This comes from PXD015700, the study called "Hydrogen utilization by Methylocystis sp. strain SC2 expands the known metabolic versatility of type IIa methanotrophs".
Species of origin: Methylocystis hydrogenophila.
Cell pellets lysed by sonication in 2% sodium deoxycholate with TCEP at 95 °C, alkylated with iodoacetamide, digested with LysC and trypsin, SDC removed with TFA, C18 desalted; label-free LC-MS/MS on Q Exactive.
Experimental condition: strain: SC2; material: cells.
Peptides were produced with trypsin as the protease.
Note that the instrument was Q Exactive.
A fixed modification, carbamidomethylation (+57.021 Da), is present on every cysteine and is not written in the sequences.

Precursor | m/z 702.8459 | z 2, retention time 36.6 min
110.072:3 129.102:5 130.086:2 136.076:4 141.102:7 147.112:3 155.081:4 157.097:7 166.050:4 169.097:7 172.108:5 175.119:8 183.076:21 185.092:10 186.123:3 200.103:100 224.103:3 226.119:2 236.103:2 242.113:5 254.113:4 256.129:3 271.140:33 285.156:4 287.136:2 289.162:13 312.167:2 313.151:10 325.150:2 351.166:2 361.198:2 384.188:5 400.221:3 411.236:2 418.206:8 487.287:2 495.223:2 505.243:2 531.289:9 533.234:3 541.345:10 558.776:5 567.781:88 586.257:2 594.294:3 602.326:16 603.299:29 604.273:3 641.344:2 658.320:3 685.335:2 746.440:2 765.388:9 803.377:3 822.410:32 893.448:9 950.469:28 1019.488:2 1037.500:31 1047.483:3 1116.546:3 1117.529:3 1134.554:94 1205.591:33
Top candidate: AQAPSGAGYALENR, 0.99
Mods: none
Molecular formula: C59H93N19O21
Mass error: -1.5 ppm
Share of listed intensity explained: 89%
Cleavages seen: 12 of 13
Order not fixed by the main ion series: A1-Q2
Fragment annotation: b2 200.103 | y11 1134.554 | y11^2+ 567.781 | b3 271.140 | y12 1205.591 | y7 822.410 | y10 1037.500 | y12^2+ 603.299 | y9 950.469 | b2-17 183.076 | y5 602.326 | y2 289.162 | internal APSG 313.151 | internal PS 185.092 | y8 893.448 | y6 765.388 | y4 531.289 | y1 175.119 | y3 418.206 | internal PS-28 157.097 | internal AP 169.097 | internal AP-28 141.102 | a2 172.108 | internal QAPS 384.188 | internal PSG 242.113 | y11-18^2+ 558.776 | imm(Y) 136.076 | b3-17 254.113 | y11-17 1117.529 | internal PSGAGY 533.234 | y13-18^2+ 658.320 | y12-18^2+ 594.294 | internal PSG-18 224.103 | internal APS 256.129 | y10-18 1019.488 | b4-17 351.166 | b6-17 495.223